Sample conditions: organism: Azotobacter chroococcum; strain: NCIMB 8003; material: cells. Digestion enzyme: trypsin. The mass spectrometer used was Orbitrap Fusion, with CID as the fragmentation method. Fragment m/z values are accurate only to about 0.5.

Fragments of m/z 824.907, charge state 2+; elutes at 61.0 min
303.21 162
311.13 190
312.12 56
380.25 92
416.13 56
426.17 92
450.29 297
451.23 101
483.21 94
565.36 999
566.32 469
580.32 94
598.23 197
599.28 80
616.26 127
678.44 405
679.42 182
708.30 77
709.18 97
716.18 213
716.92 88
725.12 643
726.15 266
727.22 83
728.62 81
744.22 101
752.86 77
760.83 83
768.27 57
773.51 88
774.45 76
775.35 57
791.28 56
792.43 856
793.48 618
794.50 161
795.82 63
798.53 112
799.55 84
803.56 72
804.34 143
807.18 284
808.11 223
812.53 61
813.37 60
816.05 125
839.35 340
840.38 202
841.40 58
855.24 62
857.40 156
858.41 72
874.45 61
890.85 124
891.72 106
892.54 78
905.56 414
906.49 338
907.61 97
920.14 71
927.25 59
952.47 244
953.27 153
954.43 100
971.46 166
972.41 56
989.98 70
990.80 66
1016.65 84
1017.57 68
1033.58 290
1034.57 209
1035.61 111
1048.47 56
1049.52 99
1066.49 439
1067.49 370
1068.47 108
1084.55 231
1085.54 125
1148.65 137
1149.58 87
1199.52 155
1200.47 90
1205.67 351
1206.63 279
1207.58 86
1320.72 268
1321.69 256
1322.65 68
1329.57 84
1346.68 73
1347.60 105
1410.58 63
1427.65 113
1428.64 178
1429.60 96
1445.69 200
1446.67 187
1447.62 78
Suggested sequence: EAQN[Deamidated]GDQLNIDFVGK
Confidence: 0.98
Other contenders: none in contention
Monoisotopic mass: 1647.7740 Da; Intensity explained: 62%; Backbone bonds with an ion: 12 of 14
Ions assigned: y3 at 303.21 | b3-H2O at 311.13 | a4 at 416.13 | b4-H2O at 426.17 | y4 at 450.29 | y4 iso1 at 451.23 | b5-H2O at 483.21 | y5 at 565.36 | y5 iso1 at 566.32 | b6-H2O at 598.23 | b6 at 616.26 | y6 at 678.44 | y6 iso1 at 679.42 | y13 2+ at 725.12 | b7 at 744.22 | y7 at 792.43 | prec-H2O 2+ at 816.05 | b8-H2O at 839.35 | b8 at 857.40 | b8 iso1 at 858.41 | y8 at 905.56 | b9 at 971.46 | b9 iso1 at 972.41 | y9 at 1033.58 | y9 iso1 at 1034.57 | b10-H2O at 1066.49 | b10-H2O iso1 at 1067.49 | b10 at 1084.55 | b10 iso1 at 1085.54 | y10 at 1148.65 | y10 iso1 at 1149.58 | b11 at 1199.52 | b11 iso1 at 1200.47 | y11 at 1205.67 | y11 iso1 at 1206.63 | y12 at 1320.72 | y12 iso1 at 1321.69 | b12-NH3 at 1329.57 | b12 at 1346.68 | b13-H2O at 1427.65 | b13-NH3 at 1428.64 | b13-NH3 iso1 at 1429.60 | b13 at 1445.69 | b13 iso1 at 1446.67